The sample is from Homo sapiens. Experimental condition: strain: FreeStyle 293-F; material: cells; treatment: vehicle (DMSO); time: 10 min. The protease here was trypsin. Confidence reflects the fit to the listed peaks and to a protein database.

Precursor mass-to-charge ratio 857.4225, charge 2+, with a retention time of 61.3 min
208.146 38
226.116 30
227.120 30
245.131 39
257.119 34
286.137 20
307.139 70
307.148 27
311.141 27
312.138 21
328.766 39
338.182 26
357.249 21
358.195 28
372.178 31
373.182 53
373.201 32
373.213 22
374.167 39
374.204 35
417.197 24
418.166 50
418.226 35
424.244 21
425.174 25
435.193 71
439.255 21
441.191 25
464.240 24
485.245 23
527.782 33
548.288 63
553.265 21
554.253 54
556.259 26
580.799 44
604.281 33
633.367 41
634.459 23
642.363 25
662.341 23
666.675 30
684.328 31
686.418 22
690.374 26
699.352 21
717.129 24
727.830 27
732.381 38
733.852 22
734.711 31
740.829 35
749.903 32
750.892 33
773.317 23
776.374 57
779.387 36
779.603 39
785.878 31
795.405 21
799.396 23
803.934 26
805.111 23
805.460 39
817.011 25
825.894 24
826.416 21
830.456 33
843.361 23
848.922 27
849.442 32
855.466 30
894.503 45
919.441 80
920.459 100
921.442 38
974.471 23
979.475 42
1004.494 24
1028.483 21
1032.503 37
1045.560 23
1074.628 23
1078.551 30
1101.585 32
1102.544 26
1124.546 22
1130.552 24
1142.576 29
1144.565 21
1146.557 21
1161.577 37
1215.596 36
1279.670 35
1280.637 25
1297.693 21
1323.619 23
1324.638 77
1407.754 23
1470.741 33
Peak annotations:
ion	m/z
y2 +C(cam)K	307.139
y4 +LQ	548.288
y7 +SHF	919.441
y9²⁺ +QL	580.799
y10²⁺ +Y	662.341
y11 +F	1470.741
y12²⁺ +S	779.387
b4	554.253
b6 +QL	795.405
b10	1279.670
y9-H2O	1142.576
b2-H2O	226.116
b3-H2O	373.182
precursor-NH3²⁺	848.922
Candidate sequences:
* (cam)-VSFYQLSHFLQC(cam)K	90%
Elemental formula: C79H116N20O21S
Theoretical neutral mass: 1712.8345 Da
Share of listed intensity explained: 18%
Bonds covered: 8 of 12
Order not shown by the fragments: Q5-L6, S7-F9, C12-K13